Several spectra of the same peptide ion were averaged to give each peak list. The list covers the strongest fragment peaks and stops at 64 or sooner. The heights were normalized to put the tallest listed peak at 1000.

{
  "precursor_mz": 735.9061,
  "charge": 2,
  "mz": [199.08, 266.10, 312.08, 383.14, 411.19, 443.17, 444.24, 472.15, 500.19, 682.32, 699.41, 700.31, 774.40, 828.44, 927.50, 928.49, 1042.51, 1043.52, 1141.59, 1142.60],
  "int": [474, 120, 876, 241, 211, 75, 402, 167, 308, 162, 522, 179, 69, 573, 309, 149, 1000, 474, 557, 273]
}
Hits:
  ESIVDVEGVVSLPK [confident]
Modifications: none; Molecular formula: C65H111N15O23; Monoisotopic mass: 1469.7977 Da; Bonds covered: 6 of 13; Order not fixed by the main ion series: E1-I3, G8-V10, S11-K14
Explained peaks: 199.08 b2-H2O | 312.08 b3-H2O | 411.19 b4-H2O | 444.24 y4 | 682.32 y7-NH3 | 699.41 y7 | 700.31 y7 isotope | 828.44 y8 | 927.50 y9 | 1042.51 y10 | 1043.52 y10 isotope | 1141.59 y11 | 1142.60 y11 isotope

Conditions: Species sampled: Zea mays. Precursor fragmentation: HCD. Expect fragment mass errors of up to 0.5 m/z.